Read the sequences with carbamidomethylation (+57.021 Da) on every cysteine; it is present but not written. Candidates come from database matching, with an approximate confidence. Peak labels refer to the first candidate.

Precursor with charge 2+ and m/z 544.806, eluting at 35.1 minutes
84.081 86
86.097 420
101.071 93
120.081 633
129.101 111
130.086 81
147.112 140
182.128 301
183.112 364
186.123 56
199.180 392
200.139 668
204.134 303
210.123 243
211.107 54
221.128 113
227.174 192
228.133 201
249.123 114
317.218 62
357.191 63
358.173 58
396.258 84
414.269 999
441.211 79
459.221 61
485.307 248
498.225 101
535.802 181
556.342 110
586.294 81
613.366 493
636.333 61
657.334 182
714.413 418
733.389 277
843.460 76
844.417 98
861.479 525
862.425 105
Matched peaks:
  147.112 y(1)
  204.134 y(2)
  317.218 y(3)
  414.269 y(4)
  485.307 y(5)
  556.342 y(6)
  613.366 y(7)
  714.413 y(8)
  861.479 y(9)
  228.133 b(2)
  129.101 y(1)-18
  130.086 y(1)-17
  186.123 y(2)-18
  396.258 y(4)-18
  210.123 b(2)-18
  211.107 b(2)-17
  357.191 b(3)-18
  358.173 b(3)-17
  459.221 b(4)-17
  586.294 b(6)-18
  657.334 b(7)-18
  101.071 a(1)
  200.139 a(2)
  535.802 parent-18^2+
  221.128 int FT-28
  249.123 int FT
  84.081 imm K-17
  86.097 imm L/I
  120.081 imm F
Likeliest peptide: QVFTGAAPLGK
P(correct): 0.90
Competing matches: none close
Mods: none; Chemical formula: C50H81N13O14; Monoisotopic mass: 1087.6026 Da; Explained intensity: 77%; Cleavages seen: 9 of 10; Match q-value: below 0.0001; Neutral mass: 1087.597 Da; Residues the ladder does not order: Q1-V2

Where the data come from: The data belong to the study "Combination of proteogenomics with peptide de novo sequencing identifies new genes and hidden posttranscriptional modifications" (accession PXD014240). Sampled organism(s): Sordaria macrospora. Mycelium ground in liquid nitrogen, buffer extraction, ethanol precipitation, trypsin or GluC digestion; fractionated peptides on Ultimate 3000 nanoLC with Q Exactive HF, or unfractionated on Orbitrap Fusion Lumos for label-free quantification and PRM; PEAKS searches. Digestion: trypsin.